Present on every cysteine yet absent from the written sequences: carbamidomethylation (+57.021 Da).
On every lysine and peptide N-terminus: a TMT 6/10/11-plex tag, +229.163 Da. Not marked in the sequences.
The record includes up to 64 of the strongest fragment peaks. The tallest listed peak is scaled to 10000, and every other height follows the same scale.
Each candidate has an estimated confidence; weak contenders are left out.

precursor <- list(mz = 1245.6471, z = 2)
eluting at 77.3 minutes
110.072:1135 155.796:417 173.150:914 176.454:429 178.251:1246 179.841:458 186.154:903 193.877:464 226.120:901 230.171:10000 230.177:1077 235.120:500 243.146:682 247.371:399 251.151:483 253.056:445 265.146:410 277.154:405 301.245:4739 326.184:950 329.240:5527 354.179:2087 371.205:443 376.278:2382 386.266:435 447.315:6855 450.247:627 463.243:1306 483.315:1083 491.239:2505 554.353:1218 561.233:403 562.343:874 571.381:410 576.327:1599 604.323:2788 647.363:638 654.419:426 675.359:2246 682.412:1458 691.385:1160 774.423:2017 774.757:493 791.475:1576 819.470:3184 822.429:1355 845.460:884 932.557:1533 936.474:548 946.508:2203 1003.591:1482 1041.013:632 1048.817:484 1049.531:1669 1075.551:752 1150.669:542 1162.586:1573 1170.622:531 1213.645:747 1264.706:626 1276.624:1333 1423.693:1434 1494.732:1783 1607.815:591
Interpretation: VPGAQHLAFNSETAM(+15.99)EDAK (0.99)
Chemical formula: C102[13C]8H174N26[15N]2O35S | Mass error: +6.8 ppm | Matched intensity: 74% | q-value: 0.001 | Protein: Carbon monoxide dehydrogenase (Dhaf_2798, B8FXA3) | Taxon: Desulfitobacterium hafniense | Neutral mass: 2489.280 Da | Order taken from the database: P2-G3, S11-M15
Annotation:
110.072 imm H
226.120 internal-PGA
230.171 tag ion
301.245 a1+
329.240 b1+
354.179 internal-PGAQ
376.278 y1+
447.315 y2+
450.247 internal-AQHL
483.315 b3+
491.239 internal-PGAQH
554.353 b4+
562.343 y3+
604.323 internal-PGAQHL
654.419 a5+
682.412 b5+
691.385 y4+
774.423 y5-CH4SO+
791.475 a6+
819.470 b6+
845.460 y6-CH4SO+
932.557 b7+
946.508 y7-CH4SO+
1003.591 b8+
1075.551 y8-CH4SO+
1150.669 b9+
1162.586 y9-CH4SO+
1213.645 precursor-CH4SO++
1264.706 b10+
1276.624 y10-CH4SO+
1423.693 y11-CH4SO+
1494.732 y12-CH4SO+
1607.815 y13-CH4SO+

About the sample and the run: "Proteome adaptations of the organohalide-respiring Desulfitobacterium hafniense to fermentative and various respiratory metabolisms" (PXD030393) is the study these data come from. Derived from Desulfitobacterium hafniense DCB-2. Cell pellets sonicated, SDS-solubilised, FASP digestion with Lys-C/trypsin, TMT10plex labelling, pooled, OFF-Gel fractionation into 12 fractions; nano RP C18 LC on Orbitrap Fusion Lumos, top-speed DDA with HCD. Sample conditions: strain: DCB-2; material: cells; extract: OFF-Gel peptide fraction; fraction: 03. Proteolysis was carried out with trypsin. MS2 spectra: HCD, acquired on Orbitrap Fusion Lumos.